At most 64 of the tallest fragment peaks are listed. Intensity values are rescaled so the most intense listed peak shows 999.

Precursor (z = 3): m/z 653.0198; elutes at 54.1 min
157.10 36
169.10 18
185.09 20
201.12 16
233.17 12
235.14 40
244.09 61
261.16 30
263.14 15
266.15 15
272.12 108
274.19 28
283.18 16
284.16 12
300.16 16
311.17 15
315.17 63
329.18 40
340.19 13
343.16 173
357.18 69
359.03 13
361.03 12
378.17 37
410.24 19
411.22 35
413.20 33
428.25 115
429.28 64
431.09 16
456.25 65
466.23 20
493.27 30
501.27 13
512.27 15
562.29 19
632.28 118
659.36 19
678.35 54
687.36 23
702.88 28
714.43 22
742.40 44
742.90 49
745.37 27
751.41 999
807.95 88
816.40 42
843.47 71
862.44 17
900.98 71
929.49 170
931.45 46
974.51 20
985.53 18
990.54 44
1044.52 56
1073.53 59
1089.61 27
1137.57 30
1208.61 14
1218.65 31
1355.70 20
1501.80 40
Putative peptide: VGDAIPSVEVFEREPGKK
Posterior probability: 99%
Modifications: none; Calculated mass: 1956.0316 Da; Precursor mass error: +3.0 ppm; Share of listed intensity explained: 72%; Bond coverage: 13 of 17; Source protein: Peroxiredoxin-5 (Prdx5, G3I887); Residues: 57-74; Organism: Cricetulus griseus; Precursor neutral mass: 1956.038 Da; Stretches of unproven order: R13-E14, P15-K18
Peak annotations: 157.10: b2; 185.09: internal PS; 244.09: internal GDA; 266.15: internal PSV-H2O; 272.12: b3; 283.18: internal PGK; 284.16: internal PSV; 300.16: internal DAI; 315.17: a4; 343.16: b4; 357.18: internal GDAI; 413.20: internal PSVE; 428.25: a5; 429.28: y4; 456.25: b5; 512.27: internal PSVEV; 659.36: y11 2+; 702.88: y12 2+; 714.43: y6; 742.40: y13-H2O 2+; 742.90: y13-H2O 2+ isotope; 751.41: y13 2+; 807.95: y14 2+; 843.47: y7; 900.98: y16 2+; 929.49: y17 2+; 990.54: y8; 1089.61: y9; 1218.65: y10; 1501.80: y13

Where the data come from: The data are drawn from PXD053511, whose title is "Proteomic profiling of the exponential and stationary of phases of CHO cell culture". The sample analysed here came from Cricetulus griseus. Sample conditions: strain: CHO-K1GS (non-antibody producing); material: cell pellet; medium: CD FortiCHO with 4 mM L-glutamine; treatment: cycloheximide before harvest; dose: 100 µg/ml for 5 min; time: 96 h (exponential phase). For digestion, trypsin was used. Spectra from Orbitrap Eclipse, fragmentation method HCD.